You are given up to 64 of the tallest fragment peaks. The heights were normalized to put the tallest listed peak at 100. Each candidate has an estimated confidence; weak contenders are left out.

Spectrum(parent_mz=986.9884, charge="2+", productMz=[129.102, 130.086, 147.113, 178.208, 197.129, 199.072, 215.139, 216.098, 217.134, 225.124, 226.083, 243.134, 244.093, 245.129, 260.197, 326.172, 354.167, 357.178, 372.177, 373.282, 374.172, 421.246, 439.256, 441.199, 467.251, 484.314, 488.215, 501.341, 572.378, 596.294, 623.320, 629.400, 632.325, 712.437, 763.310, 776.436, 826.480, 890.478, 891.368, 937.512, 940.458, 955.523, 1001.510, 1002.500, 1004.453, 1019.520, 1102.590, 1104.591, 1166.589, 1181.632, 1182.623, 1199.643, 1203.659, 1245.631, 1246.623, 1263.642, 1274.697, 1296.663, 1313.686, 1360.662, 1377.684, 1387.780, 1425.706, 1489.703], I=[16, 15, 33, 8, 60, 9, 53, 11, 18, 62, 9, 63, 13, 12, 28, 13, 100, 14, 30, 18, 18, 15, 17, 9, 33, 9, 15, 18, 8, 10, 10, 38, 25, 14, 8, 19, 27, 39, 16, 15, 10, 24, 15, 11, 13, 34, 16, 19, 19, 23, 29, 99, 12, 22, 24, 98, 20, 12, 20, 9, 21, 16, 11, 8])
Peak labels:
147.113 → y1 +K
260.197 → y2 +L
373.282 → y3 +L
501.341 → y4 +Q
572.378 → y5 +A
629.400 → y6 +G
776.436 → y7 +M[Oxidation]
890.478 → y8 +N
1019.520 → y9 +E
1166.589 → y10 +F
1263.642 → y11 +P
632.325 → y11^2
1377.684 → y12 +N
225.124 → b2 +[Glu->pyro-Glu]-EI
354.167 → b3 +E
467.251 → b4 +L
596.294 → b5 +E
129.102 → y1-H2O
130.086 → y1-NH3
484.314 → y4-NH3
712.437 → y7-CH4SO
826.480 → y8-CH4SO
955.523 → y9-CH4SO
1001.510 → y9-H2O
1002.500 → y9-NH3
1102.590 → y10-CH4SO
1199.643 → y11-CH4SO
1245.631 → y11-H2O
1246.623 → y11-NH3
623.320 → y11-H2O^2
1313.686 → y12-CH4SO
1360.662 → y12-NH3
1489.703 → y13-NH3
197.129 → a2
326.172 → a3
439.256 → a4
215.139 → internal-IE-CO
216.098 → internal-EN-CO
217.134 → internal-PF-CO
226.083 → internal-EN-H2O
243.134 → internal-IE
244.093 → internal-EN
245.129 → internal-PF
357.178 → internal-LEN
372.177 → internal-ELE
374.172 → internal-PFE
488.215 → internal-ENPF
Call: [Glu->pyro-Glu]-EIELENPFENM[Oxidation]GAQLLK, 99%
Formula: C87H137N21O29S
Share of listed intensity explained: 84%
Observed mass: 1971.962 Da

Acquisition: Taxonomy: Borreliella burgdorferi. The sample: run type: fraction series; strain: B31-5A4; extract: total proteome, high pH reversed-phase fractionation; fraction: fraction 3.